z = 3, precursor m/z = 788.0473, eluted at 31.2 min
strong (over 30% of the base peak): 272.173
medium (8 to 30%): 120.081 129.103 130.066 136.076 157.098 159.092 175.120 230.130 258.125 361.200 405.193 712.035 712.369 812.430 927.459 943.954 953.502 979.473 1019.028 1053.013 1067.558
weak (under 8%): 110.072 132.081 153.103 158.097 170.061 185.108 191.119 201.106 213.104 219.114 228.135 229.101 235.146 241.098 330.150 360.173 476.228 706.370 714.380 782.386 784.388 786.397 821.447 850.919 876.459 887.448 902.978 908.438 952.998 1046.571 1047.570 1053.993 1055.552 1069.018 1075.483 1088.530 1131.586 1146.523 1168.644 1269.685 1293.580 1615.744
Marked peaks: y_1 (175.120); y_2 (272.173); y_7 (812.430); y_8 (927.459); y_9 (1055.552); y_10 (1168.644); y_11 (1269.685); y_14²⁺ (786.397); y_15²⁺ (850.919); y_16²⁺ (908.438); y_17²⁺ (943.954); y_18²⁺ (979.473); y_19²⁺ (1053.013); y_20²⁺ (1088.530); b_2 (258.125); b_3 (405.193); b_4 (476.228); a_2 (230.130); internal AF-CO (191.119); internal AF (219.114); internal LN (228.135); imm(F) (120.081); imm(W) (159.092)
Top hit: WAFAADENGMTLKDPTLNDPR (high)
Modified residues: none
Elemental formula: C103H156N28O34S
Calculated mass: 2361.1059 Da
Error: +6.0 ppm
Cleavages seen: 14 of 20
Protein's organism: Nitratidesulfovibrio vulgaris
Precursor neutral mass: 2361.120 Da
Stretches of unproven order: N8-M10, P15-D19

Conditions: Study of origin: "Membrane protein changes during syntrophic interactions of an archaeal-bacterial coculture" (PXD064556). Species in the dataset: Nitratidesulfovibrio vulgaris str. Hildenborough and Methanococcus maripaludis S2. enzyme=trypsin. Acquired on Orbitrap Exploris 480 with HCD.